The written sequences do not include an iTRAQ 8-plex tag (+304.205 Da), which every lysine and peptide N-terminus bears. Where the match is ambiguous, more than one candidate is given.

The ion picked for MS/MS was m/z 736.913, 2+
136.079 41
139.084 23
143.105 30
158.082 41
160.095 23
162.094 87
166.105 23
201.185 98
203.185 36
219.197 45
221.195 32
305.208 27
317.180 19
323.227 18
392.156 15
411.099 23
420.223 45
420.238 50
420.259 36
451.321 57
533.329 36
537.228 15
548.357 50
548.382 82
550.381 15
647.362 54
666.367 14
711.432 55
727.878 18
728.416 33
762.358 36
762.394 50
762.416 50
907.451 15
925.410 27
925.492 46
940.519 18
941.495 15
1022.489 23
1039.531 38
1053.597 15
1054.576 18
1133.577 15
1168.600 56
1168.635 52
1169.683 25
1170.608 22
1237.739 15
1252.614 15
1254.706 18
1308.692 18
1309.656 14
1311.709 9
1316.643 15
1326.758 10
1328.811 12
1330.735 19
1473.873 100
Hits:
* DINDYPK (confidence 0.99)
Modified residues: only the fixed ones; Molecular formula: C52[13C]14H105N15[15N]2O20; Monoisotopic mass: 1471.8132 Da; Matched intensity: 30%; Cleavages seen: 6 of 6; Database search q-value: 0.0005; Protein match: Deaminase (TEU_09675, A0A097QVT1); Location: 84-90; Taxon: Thermococcus eurythermalis; Order taken from the database: none
Peak identities: y1 at 451.321 | y2 at 548.382 | y3 at 711.432 | y5 at 940.519 | y6 at 1053.597 | b1 at 420.238 | b2 at 533.329 | b3 at 647.362 | b4 at 762.394 | b5 at 925.492 | b6 at 1022.489 | b5-H2O at 907.451 | precursor-NH3++ at 728.416 | imm Y at 136.079

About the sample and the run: Sample from Thermococcus eurythermalis. Experimental condition: strain: A501; material: cells; medium: Thermococcales rich medium; time: mid-exponential phase; mixed conditions: pH 4, pH 7 (control), pH 9; genome: CP008887-CP008888. enzyme=trypsin. Acquired on TripleTOF 5600.